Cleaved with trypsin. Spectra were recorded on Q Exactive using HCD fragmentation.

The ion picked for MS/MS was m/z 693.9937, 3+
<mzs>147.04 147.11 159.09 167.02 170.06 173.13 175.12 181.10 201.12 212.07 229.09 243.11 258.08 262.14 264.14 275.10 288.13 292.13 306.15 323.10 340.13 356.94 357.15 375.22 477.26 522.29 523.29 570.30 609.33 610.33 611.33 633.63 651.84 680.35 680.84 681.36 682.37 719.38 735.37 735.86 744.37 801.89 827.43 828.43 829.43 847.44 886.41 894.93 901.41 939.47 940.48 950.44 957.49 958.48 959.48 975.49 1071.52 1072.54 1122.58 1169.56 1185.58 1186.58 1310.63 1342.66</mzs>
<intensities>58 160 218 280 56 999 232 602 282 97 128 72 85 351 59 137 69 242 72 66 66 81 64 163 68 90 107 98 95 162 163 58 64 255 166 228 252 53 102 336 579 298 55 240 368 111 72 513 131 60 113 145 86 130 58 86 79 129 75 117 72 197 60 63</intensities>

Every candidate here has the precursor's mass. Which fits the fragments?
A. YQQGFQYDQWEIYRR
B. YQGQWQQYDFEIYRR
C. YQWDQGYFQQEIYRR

C, that is, YQWDQGYFQQEIYRR. Looking at matched b and y ions, we get 3 for A, 3 for B and 7 for C.

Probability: 99%
Fragment annotation:
y1 175.12
y8(2+) 570.30
y9(2+) 651.84
y11(2+) 744.37
y12(2+) 801.89
y13(2+) 894.93
b2 292.13
y3-17 477.26
y5-17 719.38
y6-17 847.44
y7-17 975.49
y8-17 1122.58
y10-17 1342.66
y11-18(2+) 735.37
y11-17(2+) 735.86
y13-17(2+) 886.41
y14-17(2+) 950.44
b2-17 275.10
imm. W 159.09